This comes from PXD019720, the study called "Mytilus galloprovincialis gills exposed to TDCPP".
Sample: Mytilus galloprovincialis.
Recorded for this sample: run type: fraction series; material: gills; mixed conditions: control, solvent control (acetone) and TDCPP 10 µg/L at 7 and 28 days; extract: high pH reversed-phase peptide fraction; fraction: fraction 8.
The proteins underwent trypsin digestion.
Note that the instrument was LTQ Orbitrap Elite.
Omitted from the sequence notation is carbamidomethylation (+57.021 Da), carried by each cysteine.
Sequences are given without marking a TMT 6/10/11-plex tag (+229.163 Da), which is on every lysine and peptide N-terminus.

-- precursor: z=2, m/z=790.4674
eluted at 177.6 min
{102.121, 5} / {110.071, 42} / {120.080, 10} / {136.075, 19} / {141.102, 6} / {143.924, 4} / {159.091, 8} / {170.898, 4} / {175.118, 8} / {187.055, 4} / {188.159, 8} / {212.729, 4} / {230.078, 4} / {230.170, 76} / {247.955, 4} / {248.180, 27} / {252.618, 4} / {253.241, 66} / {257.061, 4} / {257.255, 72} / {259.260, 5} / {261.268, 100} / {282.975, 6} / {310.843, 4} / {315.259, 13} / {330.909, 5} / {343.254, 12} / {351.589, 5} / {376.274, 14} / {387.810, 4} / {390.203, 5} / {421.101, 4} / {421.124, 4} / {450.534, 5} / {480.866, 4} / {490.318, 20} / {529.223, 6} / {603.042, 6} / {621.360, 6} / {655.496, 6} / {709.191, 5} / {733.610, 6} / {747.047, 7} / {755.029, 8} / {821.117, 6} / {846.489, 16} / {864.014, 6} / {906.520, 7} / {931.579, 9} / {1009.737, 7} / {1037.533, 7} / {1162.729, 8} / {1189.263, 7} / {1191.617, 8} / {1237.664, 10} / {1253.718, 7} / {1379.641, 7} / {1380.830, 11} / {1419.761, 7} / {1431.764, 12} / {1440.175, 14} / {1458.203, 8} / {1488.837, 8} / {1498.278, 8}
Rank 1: IFIENLMNK
Certainty: strong
Not ruled out: none in contention
Modifications: only the fixed ones; Formula: C67[13C]8H124N14[15N]2O18S; Error: -0.4 ppm; Backbone bonds with an ion: 5 of 8; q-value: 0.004; From protein: E3 ubiquitin-protein ligase CBL (MGAL_10B064569, A0A8B6DER6); Species: Mytilus galloprovincialis; Residues the ladder does not order: I3-N5, M7-N8
Identified fragments: [(120.080, "imm. F"), (230.170, "tag ion"), (315.259, "a1"), (343.254, "b1"), (376.274, "y1"), (490.318, "b2"), (621.360, "y3"), (846.489, "b5"), (1237.664, "y8")]